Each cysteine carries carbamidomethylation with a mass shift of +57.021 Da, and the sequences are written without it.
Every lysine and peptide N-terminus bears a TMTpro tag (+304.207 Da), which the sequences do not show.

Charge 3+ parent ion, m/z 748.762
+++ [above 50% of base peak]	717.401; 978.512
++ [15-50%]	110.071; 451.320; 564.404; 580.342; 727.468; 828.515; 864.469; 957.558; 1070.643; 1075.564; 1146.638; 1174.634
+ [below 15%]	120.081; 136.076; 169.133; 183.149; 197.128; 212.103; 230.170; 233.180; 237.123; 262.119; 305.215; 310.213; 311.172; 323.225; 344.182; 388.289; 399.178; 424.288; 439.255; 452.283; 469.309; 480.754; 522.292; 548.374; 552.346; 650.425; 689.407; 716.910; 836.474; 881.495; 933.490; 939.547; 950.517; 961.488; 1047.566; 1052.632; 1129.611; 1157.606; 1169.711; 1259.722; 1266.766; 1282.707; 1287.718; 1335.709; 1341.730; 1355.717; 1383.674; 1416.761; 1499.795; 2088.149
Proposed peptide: FQHFNPVLETYIK
P(correct): 0.99
Modifications: only the fixed ones; Explained intensity: 92%; Bond coverage: 12 of 12; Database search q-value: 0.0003; Measured neutral mass: 2243.264 Da; Residues whose order the peaks leave open: none
Labelled peaks: [(451.320, "y1"), (564.404, "y2"), (727.468, "y3"), (828.515, "y4"), (957.558, "y5"), (1070.643, "y6"), (1169.711, "y7"), (1266.766, "y8"), (452.283, "b1"), (580.342, "b2"), (717.401, "b3"), (864.469, "b4"), (978.512, "b5"), (1075.564, "b6"), (1174.634, "b7"), (1287.718, "b8"), (1416.761, "b9"), (939.547, "y5-H2O"), (1052.632, "y6-H2O"), (961.488, "b5-NH3"), (480.754, "b5-H2O++"), (1157.606, "b7-NH3"), (1499.795, "b10-H2O"), (424.288, "a1"), (552.346, "a2"), (689.407, "a3"), (836.474, "a4"), (950.517, "a5"), (1047.566, "a6"), (1146.638, "a7"), (1259.722, "a8"), (169.133, "internal PV-CO"), (197.128, "internal PV"), (212.103, "internal NP"), (262.119, "internal FN"), (310.213, "internal PVL"), (311.172, "internal NPV"), (344.182, "internal LET"), (399.178, "internal HFN"), (439.255, "internal PVLE"), (110.071, "immonium H"), (120.081, "immonium F"), (136.076, "immonium Y"), (305.215, "tag ion")]

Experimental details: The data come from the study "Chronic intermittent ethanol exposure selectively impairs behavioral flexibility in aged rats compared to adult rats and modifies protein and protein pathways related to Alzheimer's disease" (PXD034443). Sample organism: Rattus norvegicus. Sample conditions: material: hippocampus; time: young adult (8 weeks old at start); tmt mix: ethanol gavage and water gavage rats; fraction: 15. The digestion used trypsin. The mass spectrometer was Q Exactive HF.